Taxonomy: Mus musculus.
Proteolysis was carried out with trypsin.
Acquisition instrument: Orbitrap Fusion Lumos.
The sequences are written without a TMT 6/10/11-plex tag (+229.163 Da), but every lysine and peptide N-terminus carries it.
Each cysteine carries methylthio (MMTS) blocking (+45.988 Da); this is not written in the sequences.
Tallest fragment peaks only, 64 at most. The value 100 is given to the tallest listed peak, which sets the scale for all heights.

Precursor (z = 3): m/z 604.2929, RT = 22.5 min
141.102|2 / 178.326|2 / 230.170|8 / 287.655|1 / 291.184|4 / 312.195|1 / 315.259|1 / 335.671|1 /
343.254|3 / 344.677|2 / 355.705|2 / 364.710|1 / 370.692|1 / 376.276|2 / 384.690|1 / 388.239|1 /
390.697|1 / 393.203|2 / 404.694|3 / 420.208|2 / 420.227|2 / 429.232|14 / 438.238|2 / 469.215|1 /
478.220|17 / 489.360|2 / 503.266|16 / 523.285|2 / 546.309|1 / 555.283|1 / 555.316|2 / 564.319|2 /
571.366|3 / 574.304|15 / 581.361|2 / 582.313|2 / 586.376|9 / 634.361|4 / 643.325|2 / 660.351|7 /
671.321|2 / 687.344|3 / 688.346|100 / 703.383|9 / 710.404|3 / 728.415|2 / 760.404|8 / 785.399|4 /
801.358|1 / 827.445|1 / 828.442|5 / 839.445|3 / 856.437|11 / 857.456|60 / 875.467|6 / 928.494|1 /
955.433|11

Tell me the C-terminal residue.
Residue: glutamate (E).

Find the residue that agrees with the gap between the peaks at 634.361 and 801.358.
The separation is 166.997, consistent with serine (S) with phosphorylation at residue mass 166.998.

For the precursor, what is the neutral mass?
That works out to 1809.857 Da: (m/z − 1.00728) × 3.

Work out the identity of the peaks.
intact tag	230.170
b2+	388.239
y6-H3PO4++	429.232
y6-H2O++	469.215
y6++	478.220
b3+	503.266
a4+	546.309
b4+	574.304
y3+	634.361
a5+	660.351
b5-NH3+	671.321
b5+	688.346
y4-H3PO4+	703.383
y5-H3PO4+	760.404
b6+	785.399
y4+	801.358
a7+	828.442
b7+	856.437
y6-H3PO4+	857.456
y7-H3PO4+	928.494
y6+	955.433

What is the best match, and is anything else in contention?
GTDANPAPGS(ph)KEE (very strong, 99%)

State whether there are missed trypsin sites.
The peptide has 1, after K11.

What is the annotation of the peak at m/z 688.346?
The signal at m/z 688.346 corresponds to b5+, namely the first 5 residues (GTDAN), charge 1+.

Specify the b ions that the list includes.
b2, b3, b4, b5, b6 and b7.